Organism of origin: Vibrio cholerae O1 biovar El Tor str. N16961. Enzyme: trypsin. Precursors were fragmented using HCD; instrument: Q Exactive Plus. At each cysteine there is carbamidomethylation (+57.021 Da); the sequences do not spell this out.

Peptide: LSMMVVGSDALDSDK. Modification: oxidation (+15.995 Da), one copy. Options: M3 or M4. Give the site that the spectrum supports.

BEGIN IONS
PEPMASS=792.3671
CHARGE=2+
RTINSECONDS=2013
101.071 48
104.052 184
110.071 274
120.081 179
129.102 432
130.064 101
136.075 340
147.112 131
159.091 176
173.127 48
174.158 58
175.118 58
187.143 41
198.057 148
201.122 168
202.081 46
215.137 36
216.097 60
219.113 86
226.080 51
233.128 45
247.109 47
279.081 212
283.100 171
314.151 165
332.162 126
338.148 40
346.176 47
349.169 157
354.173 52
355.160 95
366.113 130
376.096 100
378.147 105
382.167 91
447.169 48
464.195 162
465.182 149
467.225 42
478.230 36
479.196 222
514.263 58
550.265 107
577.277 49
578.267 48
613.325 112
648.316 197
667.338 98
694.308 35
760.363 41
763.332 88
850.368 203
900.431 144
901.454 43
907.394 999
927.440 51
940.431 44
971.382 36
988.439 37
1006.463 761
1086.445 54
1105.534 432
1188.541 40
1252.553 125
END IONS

M4 is the modified position, so the peptide reads LSMM[Oxidation]VVGSDALDSDK. Compatible with b3 at 332.162 and y12 at 1252.553: M4. Not compatible: M3.

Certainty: high, 99%
Peak assignments: 104.052: imm M; 129.102: y1-H2O; 147.112: y1; 173.127: a2; 201.122: b2; 219.113: M[Oxidation]V-CO internal; 247.109: M[Oxidation]V internal; 279.081: MM[Oxidation] internal; 314.151: b3-H2O; 332.162: b3; 346.176: M[Oxidation]VV internal; 349.169: y3; 366.113: SMM[Oxidation] internal; 378.147: MM[Oxidation]V internal; 447.169: y4-NH3; 464.195: y4; 465.182: SMM[Oxidation]V internal; 479.196: b4; 514.263: b5-CH4SO; 550.265: a5; 577.277: y5; 578.267: b5; 648.316: y6; 760.363: parent-CH4SO++; 763.332: y7; 850.368: y8; 907.394: y9; 988.439: y10-H2O; 1006.463: y10; 1105.534: y11; 1252.553: y12